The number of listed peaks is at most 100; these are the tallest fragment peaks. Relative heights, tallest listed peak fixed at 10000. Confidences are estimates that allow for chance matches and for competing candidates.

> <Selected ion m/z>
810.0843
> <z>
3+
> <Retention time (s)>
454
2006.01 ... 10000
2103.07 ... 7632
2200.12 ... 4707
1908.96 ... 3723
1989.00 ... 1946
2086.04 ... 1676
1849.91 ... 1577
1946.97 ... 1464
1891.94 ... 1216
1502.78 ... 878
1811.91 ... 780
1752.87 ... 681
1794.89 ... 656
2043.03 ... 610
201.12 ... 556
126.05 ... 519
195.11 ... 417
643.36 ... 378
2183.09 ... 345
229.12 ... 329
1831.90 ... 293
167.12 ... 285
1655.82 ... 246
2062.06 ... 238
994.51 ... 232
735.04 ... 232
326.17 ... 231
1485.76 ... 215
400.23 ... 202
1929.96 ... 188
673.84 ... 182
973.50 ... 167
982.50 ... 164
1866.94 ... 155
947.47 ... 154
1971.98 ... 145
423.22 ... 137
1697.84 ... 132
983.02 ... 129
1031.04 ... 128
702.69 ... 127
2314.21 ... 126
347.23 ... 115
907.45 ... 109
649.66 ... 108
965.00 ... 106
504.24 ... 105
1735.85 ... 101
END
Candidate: DLPPPPPPDRPYSVGAESRPQR (0.90)
Mods: none
Theoretical neutral mass: 2427.2295 Da
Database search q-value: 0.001
Measured neutral mass: 2427.231 Da
Assigned peaks: 2006.01 y18, 2103.07 y19, 2200.12 y20, 1908.96 y17, 1989.00 y18-17, 2086.04 y19-17, 1891.94 y17-17, 1502.78 y13, 1811.91 y16, 1794.89 y16-17, 201.12 a2, 195.11 PP internal, 643.36 y5, 2183.09 y20-17, 229.12 b2, 167.12 PP-28 internal, 994.51 y18-18^2+, 326.17 b3, 1485.76 y13-17, 400.23 y3, 673.84 y12^2+, 982.50 y9-17, 423.22 b4, 1697.84 y15-17, 504.24 PPPPD internal

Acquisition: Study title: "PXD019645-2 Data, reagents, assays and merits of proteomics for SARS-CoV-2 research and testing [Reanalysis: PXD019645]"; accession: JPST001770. Proteolysis was carried out with trypsin. Instrument = Orbitrap Fusion Lumos.